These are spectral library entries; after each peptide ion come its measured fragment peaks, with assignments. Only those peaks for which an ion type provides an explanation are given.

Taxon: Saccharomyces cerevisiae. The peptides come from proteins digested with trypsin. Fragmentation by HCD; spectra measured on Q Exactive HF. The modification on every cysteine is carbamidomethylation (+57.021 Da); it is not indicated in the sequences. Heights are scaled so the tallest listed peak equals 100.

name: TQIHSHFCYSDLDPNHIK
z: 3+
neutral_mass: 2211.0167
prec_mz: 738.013
mz_values: [212.103,213.088,223.156,225.099,230.114,251.151,260.198,349.162,397.256,462.248,480.261,506.230,549.281,567.290,591.331,608.353,676.356,686.342,704.351,836.471,851.421]
intensity_values: [33,14,27,32,100,38,14,60,26,29,15,12,12,13,31,90,13,16,28,12,19]
label: ["b2-H2O","b2-NH3","int IH-CO","int HS","b2","int IH","y2","int PNH","y3","b4-H2O","b4","b8 2+","b5-H2O","b5","y5-NH3","y5","a6","b6-H2O","b6","y7","b7"]
Chance of being right: 0.99

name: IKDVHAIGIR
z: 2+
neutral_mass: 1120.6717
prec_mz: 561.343
mz_values: [84.081,86.097,110.072,175.119,333.704,345.222,504.801,529.348,666.407,765.473,880.503]
intensity_values: [64,100,65,60,18,10,27,29,42,16,50]
label: ["Imm-K-NH3","Imm-L/I","Imm-H","y1","y6 2+","y3","y9 2+","y5","y6","y7","y8"]
Chance of being right: 0.99

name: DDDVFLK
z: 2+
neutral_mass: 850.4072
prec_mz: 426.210
mz_values: [72.081,84.081,86.097,88.040,120.081,129.102,130.086,147.112,187.107,203.066,215.102,231.060,247.144,260.196,330.129,346.087,362.170,407.264,506.333,621.359]
intensity_values: [49,51,83,100,76,59,51,91,15,56,25,39,12,54,13,26,24,48,18,19]
label: ["Imm-V","Imm-K-NH3","Imm-L/I","a1","Imm-F","y1-H2O","y1-NH3","y1","int DV-CO","a2","int DV","b2","int VF","y2","int DDV","b3","int DVF","y3","y4","y5"]
Chance of being right: 0.99

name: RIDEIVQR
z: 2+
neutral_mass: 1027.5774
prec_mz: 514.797
mz_values: [72.081,84.045,86.097,101.072,102.056,112.087,157.109,158.093,175.119,286.151,385.219,506.285,627.348,644.375,726.418,759.402]
intensity_values: [23,10,60,11,6,20,7,15,100,8,13,9,9,9,5,5]
label: ["Imm-V","Imm-E-H2O","Imm-L/I","Imm-Q","Imm-E","Imm-R-NH3","y1-H2O","y1-NH3","y1","y2-NH3","b3","prec-NH3 2+","b5","y5","b6","y6"]
Chance of being right: 0.99

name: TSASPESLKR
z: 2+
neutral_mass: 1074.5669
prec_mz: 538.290
mz_values: [84.045,84.081,86.097,102.055,112.087,158.093,161.092,171.076,175.119,189.087,242.113,314.133,365.217,503.331,632.370,729.427,816.463,887.492]
intensity_values: [13,100,35,13,11,14,29,47,53,31,35,11,20,23,16,67,25,21]
label: ["Imm-E-H2O","Imm-K-NH3","Imm-L/I","Imm-E","Imm-R-NH3","y1-NH3","a2","b2-H2O","y1","b2","b3-H2O","int SPE","y6 2+","y4","y5","y6","y7","y8"]
Chance of being right: 0.99

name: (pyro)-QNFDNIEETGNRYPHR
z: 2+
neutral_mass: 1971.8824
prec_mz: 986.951
mz_values: [158.092,175.119,235.119,263.103,345.155,373.151,377.146,392.204,409.231,488.178,500.757,565.281,572.293,585.197,602.222,686.342,715.305,734.853,743.366,882.432,978.445,983.490,1112.527,1241.570,1401.609]
intensity_values: [9,100,15,10,16,26,14,15,41,20,20,16,27,9,19,8,20,16,52,14,21,17,14,26,8]
label: ["y1-NH3","y1","int PH","int FD","a3","b3","int NFD","y3-NH3","y3","b4","y8 2+","y9 2+","y4","b5-NH3","b5","y11 2+","b6","y12-NH3 2+","y12 2+","y7-NH3","prec-NH3 2+","y8-NH3","y9-NH3","y10-NH3","b12"]
Chance of being right: 0.99